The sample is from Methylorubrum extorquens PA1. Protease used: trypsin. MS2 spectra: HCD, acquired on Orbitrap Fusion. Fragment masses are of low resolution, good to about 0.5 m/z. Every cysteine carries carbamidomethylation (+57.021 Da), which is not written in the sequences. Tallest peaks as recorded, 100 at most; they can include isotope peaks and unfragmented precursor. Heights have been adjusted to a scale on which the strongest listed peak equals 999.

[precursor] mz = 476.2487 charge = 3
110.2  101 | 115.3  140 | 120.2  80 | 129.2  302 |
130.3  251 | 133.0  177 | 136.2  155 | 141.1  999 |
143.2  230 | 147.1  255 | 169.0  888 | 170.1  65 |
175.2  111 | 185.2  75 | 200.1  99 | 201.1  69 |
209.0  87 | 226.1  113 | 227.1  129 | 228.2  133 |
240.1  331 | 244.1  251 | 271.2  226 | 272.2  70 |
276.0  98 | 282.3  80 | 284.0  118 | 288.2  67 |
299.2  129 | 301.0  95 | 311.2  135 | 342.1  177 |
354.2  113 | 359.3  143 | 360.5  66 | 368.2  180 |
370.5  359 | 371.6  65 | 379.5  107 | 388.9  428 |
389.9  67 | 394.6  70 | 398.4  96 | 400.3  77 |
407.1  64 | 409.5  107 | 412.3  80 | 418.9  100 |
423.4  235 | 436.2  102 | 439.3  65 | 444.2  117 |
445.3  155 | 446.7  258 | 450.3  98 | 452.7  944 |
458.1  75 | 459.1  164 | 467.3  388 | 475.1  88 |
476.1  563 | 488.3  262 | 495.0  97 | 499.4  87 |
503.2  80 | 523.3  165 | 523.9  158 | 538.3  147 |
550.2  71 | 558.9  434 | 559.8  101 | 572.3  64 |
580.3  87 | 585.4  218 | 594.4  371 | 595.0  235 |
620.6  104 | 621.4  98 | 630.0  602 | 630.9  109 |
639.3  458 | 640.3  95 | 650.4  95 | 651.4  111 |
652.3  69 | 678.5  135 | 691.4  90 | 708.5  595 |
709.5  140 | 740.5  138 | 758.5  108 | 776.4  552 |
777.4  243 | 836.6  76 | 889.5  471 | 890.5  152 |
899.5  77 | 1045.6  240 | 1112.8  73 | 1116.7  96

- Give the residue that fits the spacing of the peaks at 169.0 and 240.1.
  The spacing comes out at 71.1. That corresponds to alanine (A), residue mass 71.0.

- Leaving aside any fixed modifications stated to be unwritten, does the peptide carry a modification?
  No, none to report.

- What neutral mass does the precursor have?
  1425.724 Da, calculated as (m/z − 1.00728) × 3.

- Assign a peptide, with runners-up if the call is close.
  APAAAGVIHTDFEK
Match confidence: firm

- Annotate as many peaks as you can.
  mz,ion
110.2,Imm-H
120.2,Imm-F
129.2,y1-H2O
141.1,a2
147.1,y1
169.0,b2
240.1,b3
276.0,y2
311.2,b4
388.9,y6²⁺
423.4,y3
439.3,b6
445.3,y7²⁺ or b10²⁺
452.7,y13³⁺
495.0,y8²⁺
523.3,y9²⁺
538.3,y4 or b7
558.9,y10²⁺
594.4,y11²⁺
630.0,y12²⁺
639.3,y5
640.3,y5+i
651.4,b8
678.5,y13²⁺
776.4,y6
777.4,y6+i
889.5,y7 or b10
1045.6,y9
1116.7,y10